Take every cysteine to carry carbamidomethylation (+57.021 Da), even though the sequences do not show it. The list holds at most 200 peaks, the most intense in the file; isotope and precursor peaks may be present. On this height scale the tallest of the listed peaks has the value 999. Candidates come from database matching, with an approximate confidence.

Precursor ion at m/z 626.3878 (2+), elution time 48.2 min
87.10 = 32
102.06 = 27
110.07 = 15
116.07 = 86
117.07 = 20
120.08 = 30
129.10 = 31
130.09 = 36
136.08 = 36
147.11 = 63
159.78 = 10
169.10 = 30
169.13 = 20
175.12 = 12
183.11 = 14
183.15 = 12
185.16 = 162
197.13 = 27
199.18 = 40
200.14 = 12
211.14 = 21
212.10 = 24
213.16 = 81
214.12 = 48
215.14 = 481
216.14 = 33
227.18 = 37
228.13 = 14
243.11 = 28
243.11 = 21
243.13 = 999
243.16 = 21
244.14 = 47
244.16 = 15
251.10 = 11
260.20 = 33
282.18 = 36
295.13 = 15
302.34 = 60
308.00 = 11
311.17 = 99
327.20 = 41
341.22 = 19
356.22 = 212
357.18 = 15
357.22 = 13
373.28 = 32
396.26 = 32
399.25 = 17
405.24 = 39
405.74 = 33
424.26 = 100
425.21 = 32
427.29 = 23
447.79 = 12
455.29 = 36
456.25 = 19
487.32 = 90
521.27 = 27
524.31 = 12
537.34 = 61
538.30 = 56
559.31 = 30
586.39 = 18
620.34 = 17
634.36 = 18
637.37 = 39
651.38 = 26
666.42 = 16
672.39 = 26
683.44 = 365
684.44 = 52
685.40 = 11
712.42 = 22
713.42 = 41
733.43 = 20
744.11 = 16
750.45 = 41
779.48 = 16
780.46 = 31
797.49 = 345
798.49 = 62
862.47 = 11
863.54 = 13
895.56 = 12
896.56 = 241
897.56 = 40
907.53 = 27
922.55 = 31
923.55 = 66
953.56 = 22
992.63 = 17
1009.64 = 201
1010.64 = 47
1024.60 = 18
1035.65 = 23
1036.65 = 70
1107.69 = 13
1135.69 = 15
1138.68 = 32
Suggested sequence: IEIVNPVNLIK (prob. 99%)
Molecular formula: C58H102N14O16
Bond coverage: 10 of 10
Precursor neutral mass: 1250.761 Da
Stretches of unproven order: none
Identified fragments: 147.11 -> y1; 260.20 -> y2; 373.28 -> y3; 487.32 -> y4; 586.39 -> y5; 683.44 -> y6; 797.49 -> y7; 399.25 -> y7^2; 896.56 -> y8; 1009.64 -> y9; 1138.68 -> y10; 243.13 -> b2; 356.22 -> b3; 455.29 -> b4; 129.10 -> y1-H2O; 130.09 -> y1-NH3; 666.42 -> y6-NH3; 780.46 -> y7-NH3; 862.47 -> b8-NH3; 215.14 -> a2; 427.29 -> a4; 169.13 -> internal PV-CO; 185.16 -> internal IV-CO; 197.13 -> internal PV; 199.18 -> internal LI-CO; 200.14 -> internal NL-CO; 212.10 -> internal NP; 213.16 -> internal IV; 214.12 -> internal VN; 227.18 -> internal LI; 228.13 -> internal NL; 311.17 -> internal VNP; 327.20 -> internal IVN; 341.22 -> internal NLI; 424.26 -> internal IVNP; 425.21 -> internal NPVN; 456.25 -> internal EIVN; 537.34 -> internal PVNLI; 102.06 -> immonium E; 216.14 -> a2 M+1; 244.14 -> b2 M+1; 357.22 -> b3 M+1; 684.44 -> y6 M+1; 798.49 -> y7 M+1; 897.56 -> y8 M+1; 1010.64 -> y9 M+1

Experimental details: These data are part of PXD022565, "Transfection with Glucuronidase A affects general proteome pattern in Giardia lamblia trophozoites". Material from Giardia duodenalis assemblage B was analysed. The sample: strain: WBC6; material: trophozoites; genotype: wild type (untransfected); medium: modified TYI-S-33. Enzyme: trypsin. Which instrument and fragmentation? Q Exactive HF and HCD.